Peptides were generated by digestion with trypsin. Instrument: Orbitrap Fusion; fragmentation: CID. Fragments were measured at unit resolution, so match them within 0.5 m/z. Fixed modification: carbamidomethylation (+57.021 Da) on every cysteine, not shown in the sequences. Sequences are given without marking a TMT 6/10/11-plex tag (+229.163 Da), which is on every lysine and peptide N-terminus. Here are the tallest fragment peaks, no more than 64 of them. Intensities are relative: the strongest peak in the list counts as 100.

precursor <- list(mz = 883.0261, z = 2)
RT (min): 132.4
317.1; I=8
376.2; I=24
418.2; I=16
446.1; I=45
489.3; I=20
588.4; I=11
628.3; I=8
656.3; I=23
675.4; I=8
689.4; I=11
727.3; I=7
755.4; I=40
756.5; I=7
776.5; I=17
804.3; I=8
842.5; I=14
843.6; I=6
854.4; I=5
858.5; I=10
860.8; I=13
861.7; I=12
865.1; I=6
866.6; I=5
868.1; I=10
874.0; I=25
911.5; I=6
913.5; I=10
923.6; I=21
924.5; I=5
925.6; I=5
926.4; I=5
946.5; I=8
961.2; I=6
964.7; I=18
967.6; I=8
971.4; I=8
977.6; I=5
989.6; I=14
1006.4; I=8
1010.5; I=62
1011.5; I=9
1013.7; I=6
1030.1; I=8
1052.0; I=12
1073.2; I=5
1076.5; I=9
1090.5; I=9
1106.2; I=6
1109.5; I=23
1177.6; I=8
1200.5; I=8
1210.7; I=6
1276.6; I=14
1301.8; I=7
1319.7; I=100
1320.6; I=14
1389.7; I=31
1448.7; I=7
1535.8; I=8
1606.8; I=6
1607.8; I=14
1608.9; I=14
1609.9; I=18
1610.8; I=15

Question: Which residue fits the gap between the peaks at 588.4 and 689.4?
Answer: gap=101.0; residue=threonine (T); residue mass=101.0

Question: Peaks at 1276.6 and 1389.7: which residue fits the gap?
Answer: The spacing of 113.1 matches leucine or isoleucine (L/I), whose residue mass is 113.1.

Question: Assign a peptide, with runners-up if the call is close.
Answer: SEPLVSFSTVLK (99%)

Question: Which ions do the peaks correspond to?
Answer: b1 at 317.1; y1 at 376.2; a2 at 418.2; b2 at 446.1; y2 at 489.3; y3 at 588.4; a4 at 628.3; b4 at 656.3; y4 at 689.4; a5 at 727.3; b5 at 755.4; b5 iso1 at 756.5; y5 at 776.5; b6 at 842.5; b6 iso1 at 843.6; precursor-18^2+ at 874.0; y6 at 923.6; y6 iso1 at 924.5; b7-18 at 971.4; b7 at 989.6; y7 at 1010.5; y7 iso1 at 1011.5; b8 at 1076.5; y8 at 1109.5; b9 at 1177.6; b10 at 1276.6; y10-18 at 1301.8; y10 at 1319.7; y10 iso1 at 1320.6; b11 at 1389.7; y11 at 1448.7

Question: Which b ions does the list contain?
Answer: b1, b2, b4, b5, b6, b7, b8, b9, b10 and b11.